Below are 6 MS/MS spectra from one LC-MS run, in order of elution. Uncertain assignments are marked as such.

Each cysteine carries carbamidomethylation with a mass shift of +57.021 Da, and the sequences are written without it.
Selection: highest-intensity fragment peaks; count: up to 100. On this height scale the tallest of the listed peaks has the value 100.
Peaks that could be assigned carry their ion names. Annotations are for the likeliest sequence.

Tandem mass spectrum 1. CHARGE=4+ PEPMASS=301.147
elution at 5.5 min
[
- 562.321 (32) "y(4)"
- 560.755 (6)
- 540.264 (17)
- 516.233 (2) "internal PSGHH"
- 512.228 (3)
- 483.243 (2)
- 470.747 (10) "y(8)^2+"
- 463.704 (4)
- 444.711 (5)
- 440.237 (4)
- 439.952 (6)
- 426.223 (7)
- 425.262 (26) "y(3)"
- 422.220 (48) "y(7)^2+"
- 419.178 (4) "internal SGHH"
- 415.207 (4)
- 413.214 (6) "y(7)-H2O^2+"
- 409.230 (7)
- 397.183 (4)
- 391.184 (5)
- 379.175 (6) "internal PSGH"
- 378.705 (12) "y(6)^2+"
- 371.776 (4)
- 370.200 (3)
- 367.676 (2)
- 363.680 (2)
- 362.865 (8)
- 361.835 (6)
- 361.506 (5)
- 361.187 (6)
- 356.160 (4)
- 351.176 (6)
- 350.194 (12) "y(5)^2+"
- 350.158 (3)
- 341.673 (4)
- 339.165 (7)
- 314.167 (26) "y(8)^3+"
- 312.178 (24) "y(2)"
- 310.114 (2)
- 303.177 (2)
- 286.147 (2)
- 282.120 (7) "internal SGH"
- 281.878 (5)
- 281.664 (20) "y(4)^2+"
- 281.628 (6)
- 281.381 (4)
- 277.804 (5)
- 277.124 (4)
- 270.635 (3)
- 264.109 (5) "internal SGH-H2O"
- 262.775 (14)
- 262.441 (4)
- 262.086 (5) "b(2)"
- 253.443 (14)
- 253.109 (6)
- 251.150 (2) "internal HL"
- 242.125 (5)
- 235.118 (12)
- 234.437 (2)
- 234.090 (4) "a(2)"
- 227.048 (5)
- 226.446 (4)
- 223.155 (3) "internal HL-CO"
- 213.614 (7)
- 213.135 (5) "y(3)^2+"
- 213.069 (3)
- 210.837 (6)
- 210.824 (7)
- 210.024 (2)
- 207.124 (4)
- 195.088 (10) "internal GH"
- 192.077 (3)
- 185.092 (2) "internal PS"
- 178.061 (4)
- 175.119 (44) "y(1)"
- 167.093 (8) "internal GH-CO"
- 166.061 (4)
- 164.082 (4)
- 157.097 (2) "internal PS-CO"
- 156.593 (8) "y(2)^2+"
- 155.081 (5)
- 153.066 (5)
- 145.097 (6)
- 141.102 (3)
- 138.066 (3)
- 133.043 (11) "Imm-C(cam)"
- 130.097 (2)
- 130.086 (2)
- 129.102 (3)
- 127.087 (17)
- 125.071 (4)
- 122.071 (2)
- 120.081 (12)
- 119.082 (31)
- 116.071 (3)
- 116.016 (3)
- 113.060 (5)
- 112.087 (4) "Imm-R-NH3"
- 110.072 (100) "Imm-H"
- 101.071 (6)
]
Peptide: TCPSGHHLHR, probability 99%
Calculated mass: 1200.5571 Da

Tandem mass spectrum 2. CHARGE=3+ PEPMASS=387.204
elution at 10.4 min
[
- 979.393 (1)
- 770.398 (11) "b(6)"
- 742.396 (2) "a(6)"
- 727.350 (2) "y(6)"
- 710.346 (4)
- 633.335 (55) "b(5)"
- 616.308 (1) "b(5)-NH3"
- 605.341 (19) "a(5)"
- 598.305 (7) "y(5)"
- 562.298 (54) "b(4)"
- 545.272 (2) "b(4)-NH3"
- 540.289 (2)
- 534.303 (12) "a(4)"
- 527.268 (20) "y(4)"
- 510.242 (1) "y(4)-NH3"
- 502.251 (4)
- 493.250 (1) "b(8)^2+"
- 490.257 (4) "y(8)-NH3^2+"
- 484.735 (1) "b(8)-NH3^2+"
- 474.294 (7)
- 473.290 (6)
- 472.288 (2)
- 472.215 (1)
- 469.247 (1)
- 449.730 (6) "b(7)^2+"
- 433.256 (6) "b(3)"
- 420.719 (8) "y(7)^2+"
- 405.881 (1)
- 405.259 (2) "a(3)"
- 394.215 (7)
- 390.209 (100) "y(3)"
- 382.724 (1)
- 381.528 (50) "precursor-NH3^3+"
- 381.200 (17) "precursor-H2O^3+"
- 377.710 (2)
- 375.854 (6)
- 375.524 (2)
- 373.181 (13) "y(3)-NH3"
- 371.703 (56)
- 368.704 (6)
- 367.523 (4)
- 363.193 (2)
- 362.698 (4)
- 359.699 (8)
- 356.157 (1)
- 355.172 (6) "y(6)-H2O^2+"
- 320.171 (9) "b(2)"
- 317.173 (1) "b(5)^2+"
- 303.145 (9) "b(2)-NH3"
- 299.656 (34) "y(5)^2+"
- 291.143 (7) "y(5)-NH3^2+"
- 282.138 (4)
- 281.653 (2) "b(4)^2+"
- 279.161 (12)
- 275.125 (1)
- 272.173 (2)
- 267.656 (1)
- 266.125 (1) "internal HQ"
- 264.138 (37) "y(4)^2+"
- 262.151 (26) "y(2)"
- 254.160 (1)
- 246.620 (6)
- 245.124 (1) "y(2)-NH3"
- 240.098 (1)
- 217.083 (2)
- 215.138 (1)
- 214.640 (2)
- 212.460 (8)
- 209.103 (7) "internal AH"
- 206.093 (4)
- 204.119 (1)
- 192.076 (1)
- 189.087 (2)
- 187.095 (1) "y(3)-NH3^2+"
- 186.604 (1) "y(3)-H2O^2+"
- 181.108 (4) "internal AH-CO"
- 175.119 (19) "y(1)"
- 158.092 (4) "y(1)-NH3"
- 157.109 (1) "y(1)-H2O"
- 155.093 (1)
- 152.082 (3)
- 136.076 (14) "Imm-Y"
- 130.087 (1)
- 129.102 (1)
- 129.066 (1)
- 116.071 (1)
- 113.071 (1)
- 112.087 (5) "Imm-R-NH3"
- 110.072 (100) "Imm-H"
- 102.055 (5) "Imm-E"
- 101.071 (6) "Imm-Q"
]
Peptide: YRLEAHQSR, probability 99%
Calculated mass: 1158.5894 Da

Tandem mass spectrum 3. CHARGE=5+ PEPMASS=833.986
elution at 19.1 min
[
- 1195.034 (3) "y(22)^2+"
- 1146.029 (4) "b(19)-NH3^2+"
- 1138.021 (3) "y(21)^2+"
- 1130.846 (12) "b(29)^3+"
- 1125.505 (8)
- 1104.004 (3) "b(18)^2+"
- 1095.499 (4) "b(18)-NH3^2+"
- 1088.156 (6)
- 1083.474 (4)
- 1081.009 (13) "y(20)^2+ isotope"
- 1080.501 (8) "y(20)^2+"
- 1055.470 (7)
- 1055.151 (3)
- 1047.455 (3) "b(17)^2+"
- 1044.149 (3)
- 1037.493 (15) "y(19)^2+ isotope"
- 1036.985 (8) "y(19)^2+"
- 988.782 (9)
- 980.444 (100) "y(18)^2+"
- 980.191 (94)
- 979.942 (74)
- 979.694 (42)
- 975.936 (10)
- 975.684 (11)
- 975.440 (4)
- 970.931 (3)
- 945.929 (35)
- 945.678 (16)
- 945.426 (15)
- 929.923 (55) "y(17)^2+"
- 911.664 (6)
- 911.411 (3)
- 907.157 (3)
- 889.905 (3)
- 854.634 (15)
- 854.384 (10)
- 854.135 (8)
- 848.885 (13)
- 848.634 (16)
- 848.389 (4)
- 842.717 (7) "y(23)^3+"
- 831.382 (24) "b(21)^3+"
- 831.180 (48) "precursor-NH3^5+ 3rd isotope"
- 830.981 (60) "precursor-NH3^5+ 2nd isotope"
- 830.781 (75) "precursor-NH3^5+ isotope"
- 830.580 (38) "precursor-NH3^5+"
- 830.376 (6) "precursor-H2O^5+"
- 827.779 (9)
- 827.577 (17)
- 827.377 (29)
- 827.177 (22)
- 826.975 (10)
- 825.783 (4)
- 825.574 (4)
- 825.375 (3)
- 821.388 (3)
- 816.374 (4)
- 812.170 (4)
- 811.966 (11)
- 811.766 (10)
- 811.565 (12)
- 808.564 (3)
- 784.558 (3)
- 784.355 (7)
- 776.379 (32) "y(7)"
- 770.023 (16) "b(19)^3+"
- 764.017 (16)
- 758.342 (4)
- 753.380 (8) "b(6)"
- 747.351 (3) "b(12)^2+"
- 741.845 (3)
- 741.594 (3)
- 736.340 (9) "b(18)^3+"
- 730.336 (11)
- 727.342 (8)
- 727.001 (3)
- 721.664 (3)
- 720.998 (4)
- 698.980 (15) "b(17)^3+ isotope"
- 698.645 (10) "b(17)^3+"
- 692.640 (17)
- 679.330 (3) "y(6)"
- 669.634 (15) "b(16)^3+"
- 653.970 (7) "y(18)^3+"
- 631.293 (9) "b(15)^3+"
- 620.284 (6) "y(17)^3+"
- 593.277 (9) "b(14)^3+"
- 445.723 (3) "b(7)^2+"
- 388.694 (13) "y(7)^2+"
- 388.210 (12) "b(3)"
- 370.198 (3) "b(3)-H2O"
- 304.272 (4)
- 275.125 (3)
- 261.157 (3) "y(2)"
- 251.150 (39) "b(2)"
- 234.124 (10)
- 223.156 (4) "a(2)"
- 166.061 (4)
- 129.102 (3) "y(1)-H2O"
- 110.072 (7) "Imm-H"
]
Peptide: LHHHLDHNNTHHFHNDSITPSERGEPSNEPSTETNK, probability 90%
Calculated mass: 4164.8771 Da

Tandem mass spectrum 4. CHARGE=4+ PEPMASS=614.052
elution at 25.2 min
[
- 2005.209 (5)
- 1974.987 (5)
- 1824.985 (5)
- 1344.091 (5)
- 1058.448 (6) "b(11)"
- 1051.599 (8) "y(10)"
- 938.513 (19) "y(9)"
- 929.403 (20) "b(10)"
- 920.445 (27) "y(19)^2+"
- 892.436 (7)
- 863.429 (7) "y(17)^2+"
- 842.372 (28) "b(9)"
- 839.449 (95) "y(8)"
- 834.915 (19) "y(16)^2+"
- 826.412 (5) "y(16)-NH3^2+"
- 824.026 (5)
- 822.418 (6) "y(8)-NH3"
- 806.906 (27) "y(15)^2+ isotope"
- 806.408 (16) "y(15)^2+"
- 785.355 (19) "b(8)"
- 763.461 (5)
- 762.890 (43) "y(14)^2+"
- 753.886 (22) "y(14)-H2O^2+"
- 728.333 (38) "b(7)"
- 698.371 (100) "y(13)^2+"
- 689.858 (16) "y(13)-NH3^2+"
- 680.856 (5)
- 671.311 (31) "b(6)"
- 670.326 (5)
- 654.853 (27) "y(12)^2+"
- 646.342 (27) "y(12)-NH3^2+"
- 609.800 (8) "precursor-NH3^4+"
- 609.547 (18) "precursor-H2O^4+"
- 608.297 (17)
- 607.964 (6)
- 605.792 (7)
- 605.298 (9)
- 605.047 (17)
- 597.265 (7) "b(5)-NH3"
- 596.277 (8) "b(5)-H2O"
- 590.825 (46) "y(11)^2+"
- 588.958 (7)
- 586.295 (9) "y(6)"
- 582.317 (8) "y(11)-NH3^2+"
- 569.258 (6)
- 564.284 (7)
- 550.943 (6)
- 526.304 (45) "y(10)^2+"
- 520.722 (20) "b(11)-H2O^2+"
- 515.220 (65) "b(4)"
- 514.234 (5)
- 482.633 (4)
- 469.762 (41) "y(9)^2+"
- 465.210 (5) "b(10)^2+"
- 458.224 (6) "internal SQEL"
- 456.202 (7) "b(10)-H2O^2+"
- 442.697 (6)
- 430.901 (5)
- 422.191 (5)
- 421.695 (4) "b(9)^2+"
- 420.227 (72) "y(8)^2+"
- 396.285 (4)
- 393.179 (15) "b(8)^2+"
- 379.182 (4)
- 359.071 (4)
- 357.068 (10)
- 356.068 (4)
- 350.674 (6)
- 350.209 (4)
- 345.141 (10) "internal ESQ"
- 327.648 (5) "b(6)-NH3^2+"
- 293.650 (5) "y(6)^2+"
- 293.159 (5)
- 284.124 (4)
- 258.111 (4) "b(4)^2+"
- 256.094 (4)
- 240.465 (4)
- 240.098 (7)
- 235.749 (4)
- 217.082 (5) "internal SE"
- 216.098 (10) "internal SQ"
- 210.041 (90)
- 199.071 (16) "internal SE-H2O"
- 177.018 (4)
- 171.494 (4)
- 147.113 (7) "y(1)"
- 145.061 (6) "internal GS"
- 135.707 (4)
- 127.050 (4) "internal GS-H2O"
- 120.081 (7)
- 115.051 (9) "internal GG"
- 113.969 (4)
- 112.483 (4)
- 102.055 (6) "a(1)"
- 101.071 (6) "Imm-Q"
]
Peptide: Q(deam)RNDVGGGGSESQELVPRPGGNNK, probability 80%; alternatively QRN(deam)DVGGGGSESQELVPRPGGNNK, probability 20%

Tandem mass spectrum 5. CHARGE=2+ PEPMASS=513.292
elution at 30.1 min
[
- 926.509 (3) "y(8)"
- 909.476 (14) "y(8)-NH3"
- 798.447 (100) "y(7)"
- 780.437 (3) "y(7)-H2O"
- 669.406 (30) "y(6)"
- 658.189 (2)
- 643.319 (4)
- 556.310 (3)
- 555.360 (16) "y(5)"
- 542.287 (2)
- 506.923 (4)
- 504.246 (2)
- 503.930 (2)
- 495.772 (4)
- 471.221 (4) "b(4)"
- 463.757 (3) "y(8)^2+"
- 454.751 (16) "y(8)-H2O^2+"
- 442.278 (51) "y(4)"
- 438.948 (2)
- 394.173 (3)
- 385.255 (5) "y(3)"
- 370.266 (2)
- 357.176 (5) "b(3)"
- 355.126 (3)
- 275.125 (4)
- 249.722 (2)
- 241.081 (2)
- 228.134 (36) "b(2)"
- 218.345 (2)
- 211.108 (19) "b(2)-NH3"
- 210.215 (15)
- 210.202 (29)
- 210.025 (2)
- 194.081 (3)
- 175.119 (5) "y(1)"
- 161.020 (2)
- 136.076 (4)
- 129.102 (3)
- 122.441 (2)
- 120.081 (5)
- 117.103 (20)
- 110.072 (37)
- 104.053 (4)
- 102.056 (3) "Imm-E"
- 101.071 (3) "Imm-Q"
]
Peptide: VQENIGPLR, probability 99%
Calculated mass: 1024.5665 Da

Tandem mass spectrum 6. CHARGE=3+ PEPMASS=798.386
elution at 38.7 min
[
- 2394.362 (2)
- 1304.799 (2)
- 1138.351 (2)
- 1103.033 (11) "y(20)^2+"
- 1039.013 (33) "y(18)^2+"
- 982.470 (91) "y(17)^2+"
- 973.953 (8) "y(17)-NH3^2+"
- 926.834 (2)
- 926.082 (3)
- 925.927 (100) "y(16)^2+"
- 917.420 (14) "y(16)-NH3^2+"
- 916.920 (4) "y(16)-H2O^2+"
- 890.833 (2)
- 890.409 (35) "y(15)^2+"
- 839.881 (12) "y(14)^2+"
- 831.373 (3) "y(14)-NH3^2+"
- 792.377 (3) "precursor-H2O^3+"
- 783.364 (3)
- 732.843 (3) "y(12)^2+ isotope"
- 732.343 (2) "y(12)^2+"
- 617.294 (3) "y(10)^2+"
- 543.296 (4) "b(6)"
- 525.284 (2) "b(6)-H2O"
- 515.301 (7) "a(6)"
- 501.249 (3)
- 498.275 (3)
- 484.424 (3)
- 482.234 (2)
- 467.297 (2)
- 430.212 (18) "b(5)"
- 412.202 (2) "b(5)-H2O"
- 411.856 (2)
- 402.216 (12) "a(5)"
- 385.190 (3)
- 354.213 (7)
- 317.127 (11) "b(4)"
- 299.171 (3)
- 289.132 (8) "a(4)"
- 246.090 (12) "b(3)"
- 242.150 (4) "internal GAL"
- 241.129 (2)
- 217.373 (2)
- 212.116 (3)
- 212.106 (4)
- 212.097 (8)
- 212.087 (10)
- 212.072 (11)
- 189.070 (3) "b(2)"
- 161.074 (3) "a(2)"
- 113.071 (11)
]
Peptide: GMGALIATNTTENSTREEVNER, probability 90%
Calculated mass: 2392.1289 Da

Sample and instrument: This one is from Homo sapiens. Sample conditions: strain: U2OS; material: cells; method: Q Exactive HF; fraction: F3. Peptides were generated by digestion with trypsin. Dissociation method: HCD.